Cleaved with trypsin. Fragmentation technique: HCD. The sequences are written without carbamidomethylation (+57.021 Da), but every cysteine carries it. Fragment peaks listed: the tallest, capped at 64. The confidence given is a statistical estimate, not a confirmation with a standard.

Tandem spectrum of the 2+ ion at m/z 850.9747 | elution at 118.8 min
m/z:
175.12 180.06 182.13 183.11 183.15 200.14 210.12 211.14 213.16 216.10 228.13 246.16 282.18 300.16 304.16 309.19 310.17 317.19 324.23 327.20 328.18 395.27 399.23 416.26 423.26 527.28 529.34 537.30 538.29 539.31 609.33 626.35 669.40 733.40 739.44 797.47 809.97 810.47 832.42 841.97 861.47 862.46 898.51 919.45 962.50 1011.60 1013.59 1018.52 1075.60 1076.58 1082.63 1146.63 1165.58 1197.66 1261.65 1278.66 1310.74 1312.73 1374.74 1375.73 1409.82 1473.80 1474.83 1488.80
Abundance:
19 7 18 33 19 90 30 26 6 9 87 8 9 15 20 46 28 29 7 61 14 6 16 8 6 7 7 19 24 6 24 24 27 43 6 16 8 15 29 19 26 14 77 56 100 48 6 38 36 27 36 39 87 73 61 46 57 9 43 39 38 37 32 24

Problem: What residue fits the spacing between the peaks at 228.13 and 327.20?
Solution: The separation is 99.07, consistent with valine (V) at residue mass 99.07.

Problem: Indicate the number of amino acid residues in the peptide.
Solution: 16 residues long.

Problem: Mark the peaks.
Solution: y1 +R 175.12, y2 +A 246.16, y3 +A 317.19, y4 +V 416.26, y5 +L 529.34, y7 +GM[+15.9949] 733.40, y8 +Q 861.47, y9 +T 962.50, y10 +I 1075.60, y10(2+) 538.29, y11 +A 1146.63, y12 +D 1261.65, y13 +I 1374.74, y14 +V 1473.80, b2 +QV 228.13, b3 +V 327.20, b6 +IDA 626.35, b7 +I 739.44, y7-CH4SO 669.40, y9-CH4SO 898.51, y10-CH4SO 1011.60, y11-CH4SO 1082.63, y12-CH4SO 1197.66, y13-CH4SO 1310.74, b2-H2O 210.12, b3-H2O 309.19, b3-NH3 310.17, b4-NH3 423.26, b5-H2O 537.30, b6-NH3 609.33, a2 200.14, prec-H2O(2+) 841.97, internal VI 213.16, internal IDA 300.16, internal VID 328.18, internal VIDA 399.23

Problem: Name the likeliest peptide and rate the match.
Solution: QVVIDAITQGM[+15.9949]LVAAR [confident, 99%]

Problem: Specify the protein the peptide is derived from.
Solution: Transcription termination/antitermination protein NusA (nusA, A0A150WBV4, Bdellovibrio bacteriovorus), residues 25 to 40.

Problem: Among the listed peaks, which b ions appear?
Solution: b2, b3, b6 and b7.

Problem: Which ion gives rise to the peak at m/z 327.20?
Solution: For m/z 327.20, the assignment is b3: the first 3 residues (QVV), charge 1+.

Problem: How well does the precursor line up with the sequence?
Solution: With a calculated m/z of 850.9718, the error comes to +3.4 ppm.